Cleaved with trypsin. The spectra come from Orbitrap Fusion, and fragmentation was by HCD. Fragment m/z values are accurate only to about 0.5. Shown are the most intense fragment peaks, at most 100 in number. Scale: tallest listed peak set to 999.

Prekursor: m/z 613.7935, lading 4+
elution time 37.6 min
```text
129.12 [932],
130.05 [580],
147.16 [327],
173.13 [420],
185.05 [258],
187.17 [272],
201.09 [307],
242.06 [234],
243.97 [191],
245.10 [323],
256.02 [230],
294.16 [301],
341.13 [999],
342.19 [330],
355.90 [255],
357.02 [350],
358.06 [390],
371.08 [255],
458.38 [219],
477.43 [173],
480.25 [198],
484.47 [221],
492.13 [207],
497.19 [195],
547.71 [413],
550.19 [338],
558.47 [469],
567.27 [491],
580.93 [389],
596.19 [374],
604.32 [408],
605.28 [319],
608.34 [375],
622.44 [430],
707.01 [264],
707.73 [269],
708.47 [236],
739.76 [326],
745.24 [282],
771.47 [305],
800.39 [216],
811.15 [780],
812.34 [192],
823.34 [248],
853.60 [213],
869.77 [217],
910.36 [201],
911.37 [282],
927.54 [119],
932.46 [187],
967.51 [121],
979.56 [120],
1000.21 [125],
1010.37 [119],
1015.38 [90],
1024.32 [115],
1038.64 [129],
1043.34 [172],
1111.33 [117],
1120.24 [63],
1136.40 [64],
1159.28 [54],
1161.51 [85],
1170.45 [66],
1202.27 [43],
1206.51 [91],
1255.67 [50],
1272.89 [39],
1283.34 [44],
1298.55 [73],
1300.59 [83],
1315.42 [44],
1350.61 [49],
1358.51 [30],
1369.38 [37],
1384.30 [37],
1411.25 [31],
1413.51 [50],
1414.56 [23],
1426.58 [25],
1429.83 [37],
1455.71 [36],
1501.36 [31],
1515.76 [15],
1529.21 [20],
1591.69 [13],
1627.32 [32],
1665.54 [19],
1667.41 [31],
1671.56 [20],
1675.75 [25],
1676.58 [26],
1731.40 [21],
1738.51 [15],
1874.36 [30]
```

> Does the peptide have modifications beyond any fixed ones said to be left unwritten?
No, none.

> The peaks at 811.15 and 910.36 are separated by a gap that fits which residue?
For a gap of 99.21, the match is valine (V), with residue mass 99.07.

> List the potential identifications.
1) IKVKSPEGQAMDEEVDESGEFK, 99%

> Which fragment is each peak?
341.13 -> b_3; 129.12 -> y_1-H2O; 811.15 -> y_7; 567.27 -> y_5; 147.16 -> y_1; 294.16 -> y_2; 707.73 -> y_12²⁺ or b_13²⁺; 242.06 -> b_2; 484.47 -> b_9²⁺; 910.36 -> y_8; 480.25 -> y_4; 812.34 -> y_7 M+1; 1038.64 -> b_10; 967.51 -> b_9; 1015.38 -> b_19²⁺; 1161.51 -> y_21-NH3²⁺ or y_21-H2O²⁺; 1170.45 -> y_21²⁺; 1413.51 -> b_13; 1283.34 -> y_11

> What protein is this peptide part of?
LOC100037176 protein (LOC100037176, A2VD69), residues 147 to 168.

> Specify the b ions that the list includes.
b2, b3, b9, b10, b13 and b19.